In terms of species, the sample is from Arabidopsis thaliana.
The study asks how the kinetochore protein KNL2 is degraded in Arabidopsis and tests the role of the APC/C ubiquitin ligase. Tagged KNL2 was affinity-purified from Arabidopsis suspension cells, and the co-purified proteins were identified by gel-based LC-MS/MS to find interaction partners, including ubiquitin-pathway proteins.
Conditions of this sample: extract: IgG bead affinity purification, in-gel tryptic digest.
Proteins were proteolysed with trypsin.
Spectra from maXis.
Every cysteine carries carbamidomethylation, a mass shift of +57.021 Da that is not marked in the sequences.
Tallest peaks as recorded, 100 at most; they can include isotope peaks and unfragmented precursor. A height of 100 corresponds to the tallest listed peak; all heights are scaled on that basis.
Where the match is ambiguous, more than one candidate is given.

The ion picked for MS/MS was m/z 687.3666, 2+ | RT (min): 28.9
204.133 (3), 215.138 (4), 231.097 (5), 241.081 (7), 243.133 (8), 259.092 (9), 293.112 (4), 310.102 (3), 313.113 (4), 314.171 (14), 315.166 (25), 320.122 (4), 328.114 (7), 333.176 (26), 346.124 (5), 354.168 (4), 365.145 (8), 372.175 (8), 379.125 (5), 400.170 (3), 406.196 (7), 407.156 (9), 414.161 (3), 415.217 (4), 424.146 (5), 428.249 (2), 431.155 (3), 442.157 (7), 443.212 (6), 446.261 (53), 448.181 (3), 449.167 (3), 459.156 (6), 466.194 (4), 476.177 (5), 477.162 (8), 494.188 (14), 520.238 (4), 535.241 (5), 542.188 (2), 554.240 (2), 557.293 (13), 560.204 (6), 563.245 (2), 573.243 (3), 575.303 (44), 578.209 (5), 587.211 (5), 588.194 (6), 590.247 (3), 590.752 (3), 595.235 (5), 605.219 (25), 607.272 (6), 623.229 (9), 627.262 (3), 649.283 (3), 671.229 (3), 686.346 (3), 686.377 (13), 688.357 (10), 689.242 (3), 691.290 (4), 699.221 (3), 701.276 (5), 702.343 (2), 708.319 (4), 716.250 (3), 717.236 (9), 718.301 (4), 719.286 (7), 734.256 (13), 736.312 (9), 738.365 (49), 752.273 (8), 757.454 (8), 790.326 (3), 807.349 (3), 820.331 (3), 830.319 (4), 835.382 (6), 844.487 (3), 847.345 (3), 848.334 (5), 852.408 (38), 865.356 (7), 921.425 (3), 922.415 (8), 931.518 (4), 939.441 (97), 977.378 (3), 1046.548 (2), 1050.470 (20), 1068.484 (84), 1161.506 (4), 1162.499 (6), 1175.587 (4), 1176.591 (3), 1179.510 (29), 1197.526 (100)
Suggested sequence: VVEDSSPTLVTAR, high, 90%
Modified residues: none | Chemical formula: C58H100N16O22 | Theoretical neutral mass: 1372.7198 Da | Backbone bonds with an ion: 5 of 12 | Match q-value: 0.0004
Identified fragments:
757.45	y7
443.21	b4
1175.59	y11
931.52	y9
415.22	a4
1176.59	y11 13C
844.49	y8
1046.55	y10